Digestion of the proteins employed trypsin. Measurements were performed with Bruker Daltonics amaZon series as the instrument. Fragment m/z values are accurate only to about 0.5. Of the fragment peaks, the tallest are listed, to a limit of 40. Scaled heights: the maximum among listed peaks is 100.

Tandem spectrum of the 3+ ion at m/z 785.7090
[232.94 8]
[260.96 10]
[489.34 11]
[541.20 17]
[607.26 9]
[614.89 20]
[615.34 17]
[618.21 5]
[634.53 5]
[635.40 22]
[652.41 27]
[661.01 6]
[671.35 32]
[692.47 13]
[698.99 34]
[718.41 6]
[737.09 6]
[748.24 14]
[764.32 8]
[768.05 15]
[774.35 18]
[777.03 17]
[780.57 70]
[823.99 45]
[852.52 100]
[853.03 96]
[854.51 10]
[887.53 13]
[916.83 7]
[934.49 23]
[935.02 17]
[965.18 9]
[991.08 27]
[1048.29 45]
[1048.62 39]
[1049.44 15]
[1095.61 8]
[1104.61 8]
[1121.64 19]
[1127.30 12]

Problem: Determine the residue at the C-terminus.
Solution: Arginine, R.

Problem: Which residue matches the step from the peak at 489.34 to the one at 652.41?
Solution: The interval measures 163.07 and matches tyrosine (Y), residue mass 163.06.

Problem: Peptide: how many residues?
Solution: 21 residues.

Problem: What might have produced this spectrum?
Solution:
1. IFNNYGSSMIFGHPQGPTTMR (99%)

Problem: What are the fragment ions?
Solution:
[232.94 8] [?]
[260.96 10] [?]
[489.34 11] [b4]
[541.20 17] [y10²⁺]
[607.26 9] [?]
[614.89 20] [y11²⁺]
[615.34 17] [?]
[618.21 5] [?]
[634.53 5] [b5-H2O]
[635.40 22] [b5-NH3]
[652.41 27] [b5]
[661.01 6] [y18³⁺]
[671.35 32] [y12²⁺]
[692.47 13] [b6-NH3]
[698.99 34] [y19³⁺]
[718.41 6] [?]
[737.09 6] [y13²⁺]
[748.24 14] [y20³⁺]
[764.32 8] [?]
[768.05 15] [?]
[774.35 18] [b14-H2O²⁺]
[777.03 17] [?]
[780.57 70] [y14²⁺]
[823.99 45] [y15²⁺]
[852.52 100] [y16²⁺]
[853.03 96] [?]
[854.51 10] [?]
[887.53 13] [y8]
[916.83 7] [?]
[934.49 23] [?]
[935.02 17] [?]
[965.18 9] [?]
[991.08 27] [y18²⁺]
[1048.29 45] [y19²⁺]
[1048.62 39] [?]
[1049.44 15] [?]
[1095.61 8] [?]
[1104.61 8] [?]
[1121.64 19] [y20²⁺]
[1127.30 12] [?]

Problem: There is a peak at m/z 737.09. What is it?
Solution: For m/z 737.09, the assignment is y13²⁺: the last 13 residues (MIFGHPQGPTTMR), charge 2+.